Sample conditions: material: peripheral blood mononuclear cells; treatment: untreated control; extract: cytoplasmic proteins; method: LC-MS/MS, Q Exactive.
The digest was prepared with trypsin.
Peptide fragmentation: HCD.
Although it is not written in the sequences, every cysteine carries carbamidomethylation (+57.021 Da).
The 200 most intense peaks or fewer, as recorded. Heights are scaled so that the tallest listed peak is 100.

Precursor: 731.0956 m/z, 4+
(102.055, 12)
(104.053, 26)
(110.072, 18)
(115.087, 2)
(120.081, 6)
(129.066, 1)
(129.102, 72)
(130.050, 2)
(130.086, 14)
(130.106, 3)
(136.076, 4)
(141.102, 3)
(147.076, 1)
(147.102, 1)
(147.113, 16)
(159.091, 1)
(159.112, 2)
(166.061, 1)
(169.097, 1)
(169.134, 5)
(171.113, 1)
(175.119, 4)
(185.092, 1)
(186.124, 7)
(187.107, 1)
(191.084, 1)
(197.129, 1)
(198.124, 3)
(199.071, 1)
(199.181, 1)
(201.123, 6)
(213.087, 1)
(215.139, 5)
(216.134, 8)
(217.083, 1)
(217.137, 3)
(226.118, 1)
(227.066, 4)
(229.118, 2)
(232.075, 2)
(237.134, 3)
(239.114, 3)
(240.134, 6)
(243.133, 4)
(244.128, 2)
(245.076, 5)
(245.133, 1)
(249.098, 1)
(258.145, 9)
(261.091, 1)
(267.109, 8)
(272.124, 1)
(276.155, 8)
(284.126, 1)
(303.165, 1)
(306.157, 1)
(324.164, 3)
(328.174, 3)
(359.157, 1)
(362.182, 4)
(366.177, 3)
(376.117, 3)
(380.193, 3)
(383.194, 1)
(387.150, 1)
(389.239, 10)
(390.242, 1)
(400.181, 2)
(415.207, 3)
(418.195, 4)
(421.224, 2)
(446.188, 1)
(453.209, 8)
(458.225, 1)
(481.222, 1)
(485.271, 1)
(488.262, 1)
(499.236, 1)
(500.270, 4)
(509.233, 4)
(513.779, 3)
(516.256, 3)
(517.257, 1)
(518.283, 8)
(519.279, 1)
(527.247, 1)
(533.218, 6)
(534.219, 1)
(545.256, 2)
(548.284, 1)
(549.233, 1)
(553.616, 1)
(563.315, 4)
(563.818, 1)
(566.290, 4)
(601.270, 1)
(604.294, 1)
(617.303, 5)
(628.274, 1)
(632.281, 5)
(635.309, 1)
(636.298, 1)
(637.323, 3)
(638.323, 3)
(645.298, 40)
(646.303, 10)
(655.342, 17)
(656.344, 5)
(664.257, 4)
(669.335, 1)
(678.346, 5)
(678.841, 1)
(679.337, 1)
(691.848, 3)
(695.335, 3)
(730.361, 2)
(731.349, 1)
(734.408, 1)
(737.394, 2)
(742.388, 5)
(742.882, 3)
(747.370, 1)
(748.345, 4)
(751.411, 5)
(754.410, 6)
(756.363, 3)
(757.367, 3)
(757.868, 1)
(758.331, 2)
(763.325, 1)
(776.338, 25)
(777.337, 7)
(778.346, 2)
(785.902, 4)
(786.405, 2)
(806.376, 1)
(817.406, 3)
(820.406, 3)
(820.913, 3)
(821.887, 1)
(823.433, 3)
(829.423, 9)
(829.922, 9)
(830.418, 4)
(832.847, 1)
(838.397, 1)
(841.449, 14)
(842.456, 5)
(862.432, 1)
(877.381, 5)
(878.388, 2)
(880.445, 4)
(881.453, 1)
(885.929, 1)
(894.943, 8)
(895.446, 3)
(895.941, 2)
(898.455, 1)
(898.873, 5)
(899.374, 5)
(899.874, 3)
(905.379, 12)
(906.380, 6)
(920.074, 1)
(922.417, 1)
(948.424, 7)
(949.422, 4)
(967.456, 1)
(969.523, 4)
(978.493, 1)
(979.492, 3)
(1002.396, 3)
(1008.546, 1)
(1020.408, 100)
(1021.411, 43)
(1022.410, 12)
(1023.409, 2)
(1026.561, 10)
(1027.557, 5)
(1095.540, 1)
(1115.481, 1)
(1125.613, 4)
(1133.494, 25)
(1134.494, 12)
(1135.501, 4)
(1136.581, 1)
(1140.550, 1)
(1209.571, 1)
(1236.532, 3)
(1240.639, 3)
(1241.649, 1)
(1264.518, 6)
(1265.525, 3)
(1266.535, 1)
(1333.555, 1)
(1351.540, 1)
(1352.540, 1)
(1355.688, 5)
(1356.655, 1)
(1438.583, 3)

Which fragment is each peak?
147.113 y1+ | 276.155 y2+ | 389.239 y3+ | 518.283 y4+ | 655.342 y5+ | 328.174 y5++ | 754.410 y6+ | 841.449 y7+ | 421.224 y7++ | 969.523 y8+ | 485.271 y8++ | 1026.561 y9+ | 513.779 y9++ | 1125.613 y10+ | 563.315 y10++ | 1240.639 y11+ | 1355.688 y12+ | 678.346 y12++ | 742.388 y13++ | 785.902 y14++ | 829.423 y15++ | 894.943 y16++ | 415.207 b3+ | 516.256 b4+ | 645.298 b5+ | 776.338 b6+ | 905.379 b7+ | 1020.408 b8+ | 1133.494 b9+ | 1264.518 b10+ | 1438.583 b12+ | 898.873 b15++ | 948.424 b16++ | 129.102 y1-H2O+ | 130.086 y1-NH3+ | 258.145 y2-H2O+ | 500.270 y4-H2O+ | 637.323 y5-H2O+ | 638.323 y5-NH3+ | 737.394 y6-NH3+ | 823.433 y7-H2O+ | 1008.546 y9-H2O+ | 669.335 y12-H2O++ | 820.406 y15-H2O++ | 885.929 y16-H2O++ | 499.236 b4-NH3+ | 628.274 b5-NH3+ | 758.331 b6-H2O+ | 1002.396 b8-H2O+ | 1115.481 b9-H2O+ | 1333.555 b11-H2O+ | 832.847 b14-NH3++ | 488.262 a4+ | 617.303 a5+ | 748.345 a6+ | 877.381 a7+ | 1236.532 a10+ | 159.112 internal-SV-CO | 169.097 internal-SV-H2O | 186.124 internal-GK | 187.107 internal-SV | 198.124 internal-SK-H2O | 201.123 internal-DL-CO | 215.139 internal-EL-CO | 216.134 internal-SK | 217.083 internal-ED-CO | 217.137 internal-LM-CO | 227.066 internal-ED-H2O | 229.118 internal-DL | 237.134 internal-VH | 239.114 internal-HE-CO | 243.133 internal-EL | 244.128 internal-KD | 245.076 internal-ED | 245.133 internal-LM | 249.098 internal-HE-H2O | 261.091 internal-EM | 267.109 internal-HE | 272.124 internal-DVG | 303.165 internal-SSK | 306.157 internal-SVH-H2O | 324.164 internal-SVH | 359.157 internal-KDD | 362.182 internal-HEL-H2O | 366.177 internal-VHE | 376.117 internal-MED | 380.193 internal-HEL | 387.150 internal-DDVG | 418.195 internal-SSKD | 446.188 internal-SKDD | 453.209 internal-SVHE | 458.225 internal-KDDV | 509.233 internal-HELE | 102.055 imm E | 104.053 imm M | 110.072 imm H | 120.081 imm F | 130.106 y1-H2O+ 13C | 390.242 y3+ 13C | 517.257 b4+ 13C | 563.818 y10++ 13C | 646.303 b5+ 13C | 656.344 y5+ 13C | 777.337 b6+ 13C | 778.346 b6+ 13C2 | 786.405 y14++ 13C | 820.913 y15-H2O++ 13C | 829.922 y15++ 13C | 830.418 y15++ 13C2 | 842.456 y7+ 13C | 878.388 a7+ 13C | 895.446 y16++ 13C | 895.941 y16++ 13C2 | 899.374 b15++ 13C | 899.874 b15++ 13C2 | 906.380 b7+ 13C | 1021.411 b8+ 13C | 1022.410 b8+ 13C2 | 1023.409 b8+ 13C3 | 1027.557 y9+ 13C | 1134.494 b9+ 13C | 1135.501 b9+ 13C2 | 1241.649 y11+ 13C | 1265.525 b10+ 13C | 1266.535 b10+ 13C2

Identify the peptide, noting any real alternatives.
[-17.0265]-QFRTEMEDLMSSKDDVGKSVHELEK, 99%

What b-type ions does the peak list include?
b3, b4, b5, b6, b7, b8, b9, b10, b12, b15 and b16.

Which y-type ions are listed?
y1, y2, y3, y4, y5, y6, y7, y8, y9, y10, y11, y12, y13, y14, y15 and y16.

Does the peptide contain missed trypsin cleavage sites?
3, after R3, K13 and K18.